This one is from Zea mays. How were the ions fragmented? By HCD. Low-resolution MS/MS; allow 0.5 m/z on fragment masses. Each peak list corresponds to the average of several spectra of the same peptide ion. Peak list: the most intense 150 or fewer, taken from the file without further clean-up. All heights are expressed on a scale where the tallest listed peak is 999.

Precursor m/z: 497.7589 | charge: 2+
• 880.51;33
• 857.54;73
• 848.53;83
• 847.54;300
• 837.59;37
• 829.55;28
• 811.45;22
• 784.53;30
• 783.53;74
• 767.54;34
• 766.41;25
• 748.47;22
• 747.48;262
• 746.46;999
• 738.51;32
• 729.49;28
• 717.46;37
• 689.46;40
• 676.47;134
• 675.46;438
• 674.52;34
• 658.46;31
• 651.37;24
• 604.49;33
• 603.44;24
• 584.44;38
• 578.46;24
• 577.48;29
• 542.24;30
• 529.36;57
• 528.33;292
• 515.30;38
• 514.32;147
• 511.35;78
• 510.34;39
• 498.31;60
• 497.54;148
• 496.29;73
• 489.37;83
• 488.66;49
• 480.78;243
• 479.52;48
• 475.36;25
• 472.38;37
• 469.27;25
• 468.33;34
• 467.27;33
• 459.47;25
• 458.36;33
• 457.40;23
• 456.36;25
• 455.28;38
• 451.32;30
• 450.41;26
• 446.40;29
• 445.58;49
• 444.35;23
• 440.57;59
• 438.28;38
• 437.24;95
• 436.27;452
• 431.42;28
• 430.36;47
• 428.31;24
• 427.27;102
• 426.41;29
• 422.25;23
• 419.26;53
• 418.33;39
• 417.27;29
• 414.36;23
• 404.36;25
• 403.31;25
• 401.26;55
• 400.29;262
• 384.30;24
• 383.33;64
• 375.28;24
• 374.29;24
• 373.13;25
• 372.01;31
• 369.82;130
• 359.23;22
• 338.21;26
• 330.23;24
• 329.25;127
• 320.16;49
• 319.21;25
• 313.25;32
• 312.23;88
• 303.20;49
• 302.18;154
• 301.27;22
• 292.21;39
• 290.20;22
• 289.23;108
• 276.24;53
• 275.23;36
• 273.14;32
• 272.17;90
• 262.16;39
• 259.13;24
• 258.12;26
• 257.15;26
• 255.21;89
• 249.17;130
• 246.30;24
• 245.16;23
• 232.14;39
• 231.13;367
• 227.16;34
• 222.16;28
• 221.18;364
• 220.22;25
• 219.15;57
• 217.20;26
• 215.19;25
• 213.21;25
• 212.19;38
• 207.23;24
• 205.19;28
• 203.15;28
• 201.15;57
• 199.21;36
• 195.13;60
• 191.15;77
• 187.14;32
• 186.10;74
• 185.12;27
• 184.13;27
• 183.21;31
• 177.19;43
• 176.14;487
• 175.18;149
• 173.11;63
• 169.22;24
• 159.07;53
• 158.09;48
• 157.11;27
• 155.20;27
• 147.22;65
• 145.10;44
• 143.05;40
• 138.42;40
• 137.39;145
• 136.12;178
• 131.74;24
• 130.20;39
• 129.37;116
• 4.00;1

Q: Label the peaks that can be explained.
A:
175.18 → y1 +R
272.17 → y2 +P
329.25 → y3 +G
400.29 → y4 +A
528.33 → y5 +Q
675.46 → y6 +F
746.46 → y7 +A
847.54 → y8 +T
249.17 → b2 +FT
320.16 → b3 +A
467.27 → b4 +F
255.21 → y2-NH3
312.23 → y3-NH3
511.35 → y5-NH3
231.13 → b2-H2O
302.18 → b3-H2O
221.18 → a2
292.21 → a3
401.26 → y4 isotope
529.36 → y5 isotope
676.47 → y6 isotope
747.48 → y7 isotope
848.53 → y8 isotope

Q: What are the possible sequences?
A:
1. FTAFQAGPR (99%)

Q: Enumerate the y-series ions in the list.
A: y1, y2, y3, y4, y5, y6, y7 and y8.